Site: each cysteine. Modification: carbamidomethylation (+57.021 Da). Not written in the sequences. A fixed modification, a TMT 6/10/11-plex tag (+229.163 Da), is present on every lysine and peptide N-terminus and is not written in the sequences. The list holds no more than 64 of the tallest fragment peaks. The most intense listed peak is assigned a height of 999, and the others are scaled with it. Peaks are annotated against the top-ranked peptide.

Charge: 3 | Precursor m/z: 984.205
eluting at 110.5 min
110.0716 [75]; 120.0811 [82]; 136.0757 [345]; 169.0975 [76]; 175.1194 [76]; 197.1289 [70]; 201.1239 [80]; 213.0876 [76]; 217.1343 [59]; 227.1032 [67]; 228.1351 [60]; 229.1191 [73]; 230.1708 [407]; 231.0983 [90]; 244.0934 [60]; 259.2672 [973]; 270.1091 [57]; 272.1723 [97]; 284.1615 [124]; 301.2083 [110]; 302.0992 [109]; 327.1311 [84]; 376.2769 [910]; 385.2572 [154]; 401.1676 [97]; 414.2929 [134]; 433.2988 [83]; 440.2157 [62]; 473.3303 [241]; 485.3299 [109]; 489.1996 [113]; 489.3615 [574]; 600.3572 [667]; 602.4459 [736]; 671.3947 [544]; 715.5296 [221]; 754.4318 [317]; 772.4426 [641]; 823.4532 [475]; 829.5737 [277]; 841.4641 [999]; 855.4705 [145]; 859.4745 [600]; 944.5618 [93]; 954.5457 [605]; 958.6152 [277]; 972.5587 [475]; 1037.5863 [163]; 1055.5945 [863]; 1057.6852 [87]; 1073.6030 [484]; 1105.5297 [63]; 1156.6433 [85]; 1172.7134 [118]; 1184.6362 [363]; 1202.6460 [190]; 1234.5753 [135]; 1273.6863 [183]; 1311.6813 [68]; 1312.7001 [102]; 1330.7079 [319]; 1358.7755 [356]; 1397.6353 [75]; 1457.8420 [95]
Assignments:
136.08 imm Y
201.12 internal-SL
213.09 internal-TE-H2O
228.14 internal-NI
229.12 internal-VE
230.17 intact tag
231.10 internal-TE
244.09 internal-EN
301.21 b1
302.10 internal-GED
376.28 y1
401.17 internal-VGED
414.29 b2
485.33 b3
489.36 y2
600.36 b4
602.45 y3
671.39 b5
715.53 y4
754.43 b6-H2O
772.44 b6
829.57 y5
841.46 b7-H2O
859.47 b7
944.56 a8
954.55 b8-H2O
958.62 y6
972.56 b8
1055.59 b9-H2O
1057.69 y7
1073.60 b9
1172.71 y8
1184.64 b10-H2O
1202.65 b10
1273.69 b11
1312.70 b12-H2O
1330.71 b12
1358.78 y10
1457.84 y11
Plausible peptides:
  AIADATSLTEAGYVGEDVENILLK - very high
Modified residues: only the fixed ones
Molecular formula: C125[13C]8H218N28[15N]2O44
Theoretical neutral mass: 2949.5952 Da
Bonds covered: 22 of 23
From protein: ATP-dependent Clp protease ATP-binding subunit ClpX (clpX, P50866)
Organism: Bacillus subtilis
Residues whose order the peaks leave open: G15-E16

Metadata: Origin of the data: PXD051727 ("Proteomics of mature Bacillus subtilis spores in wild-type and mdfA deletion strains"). This sample is of Bacillus subtilis PY79 origin. Conditions of this sample: strain: PY79; material: mature spores; extract: high pH reversed-phase peptide fraction; fraction: 3. The digestion used trypsin. Tandem mass spectra were obtained on Orbitrap Fusion.